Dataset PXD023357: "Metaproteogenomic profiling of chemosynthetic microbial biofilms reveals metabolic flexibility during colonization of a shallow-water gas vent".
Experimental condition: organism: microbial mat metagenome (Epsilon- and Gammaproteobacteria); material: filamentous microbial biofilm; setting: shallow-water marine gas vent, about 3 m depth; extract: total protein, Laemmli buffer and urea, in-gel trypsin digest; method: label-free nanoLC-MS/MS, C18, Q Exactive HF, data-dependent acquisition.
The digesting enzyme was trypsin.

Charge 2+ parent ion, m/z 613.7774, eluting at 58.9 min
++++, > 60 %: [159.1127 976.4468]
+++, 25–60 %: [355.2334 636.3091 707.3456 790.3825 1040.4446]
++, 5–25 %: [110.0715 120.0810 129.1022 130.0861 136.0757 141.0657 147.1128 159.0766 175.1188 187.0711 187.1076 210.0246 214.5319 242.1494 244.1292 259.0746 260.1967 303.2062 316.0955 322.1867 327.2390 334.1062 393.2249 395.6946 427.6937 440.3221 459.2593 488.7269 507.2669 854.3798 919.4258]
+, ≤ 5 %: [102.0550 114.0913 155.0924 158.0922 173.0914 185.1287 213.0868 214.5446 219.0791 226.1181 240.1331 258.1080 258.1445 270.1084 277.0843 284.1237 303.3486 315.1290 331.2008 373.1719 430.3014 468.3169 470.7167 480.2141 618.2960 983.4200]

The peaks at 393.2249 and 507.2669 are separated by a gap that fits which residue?
The match is asparagine (N): gap 114.0420, residue mass 114.0429.

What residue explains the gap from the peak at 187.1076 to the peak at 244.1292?
The gap is 57.0216, which matches glycine (G), residue mass 57.0215.

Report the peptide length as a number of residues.
11 amino acid residues.

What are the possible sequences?
SVGEM[Oxidation]AENAFR
Assignment confidence: firm
Alternatives: none

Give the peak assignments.
175.1188: y1 +R
322.1867: y2 +F
393.2249: y3 +A
507.2669: y4 +N
636.3091: y5 +E
707.3456: y6 +A
854.3798: y7 +M[Oxidation]
427.6937: y7++
983.4200: y8 +E
1040.4446: y9 +G
187.1076: b2 +SV
244.1292: b3 +G
373.1719: b4 +E
158.0922: y1-NH3
618.2960: y5-H2O
790.3825: y7-CH4SO
395.6946: y7-CH4SO++
919.4258: y8-CH4SO
976.4468: y9-CH4SO
226.1181: b3-H2O
159.1127: a2
159.0766: int. GE-CO
187.0711: int. GE
219.0791: int. M[Oxidation]A
259.0746: int. EM[Oxidation]-H2O
277.0843: int. EM[Oxidation]
315.1290: int. AEN
316.0955: int. GEM[Oxidation]-H2O
334.1062: int. GEM[Oxidation]
102.0550: imm E
120.0810: imm F

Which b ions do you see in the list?
b2, b3 and b4.

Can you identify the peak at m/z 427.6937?
That peak, m/z 427.6937, is y7++: the last 7 residues (MAENAFR), charge 2+.

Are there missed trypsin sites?
Missed sites: 0.

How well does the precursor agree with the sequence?
Using the theoretical m/z of 613.7771, one obtains an error of +0.4 ppm.